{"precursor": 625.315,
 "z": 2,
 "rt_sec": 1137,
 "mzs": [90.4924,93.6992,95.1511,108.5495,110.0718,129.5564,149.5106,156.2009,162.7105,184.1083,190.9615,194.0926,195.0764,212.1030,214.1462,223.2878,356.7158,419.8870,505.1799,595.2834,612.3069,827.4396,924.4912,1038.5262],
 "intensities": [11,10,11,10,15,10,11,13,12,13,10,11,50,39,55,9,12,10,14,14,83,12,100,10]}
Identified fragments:
y5	612.3069
y7 +SK	827.4396
y8 +P	924.4912
y9 +N	1038.5262
b2 +NP	212.1030
y5-NH3	595.2834
b2-H2O	194.0926
b2-NH3	195.0764
a2	184.1083
Likeliest peptide: NPNPSKPRPNE (likely)
Precursor neutral mass: 1248.615 Da

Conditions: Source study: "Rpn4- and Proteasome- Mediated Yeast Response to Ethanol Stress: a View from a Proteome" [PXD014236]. The sample is from Saccharomyces cerevisiae. Peptides were produced with trypsin as the protease. MS used: Q Exactive HF.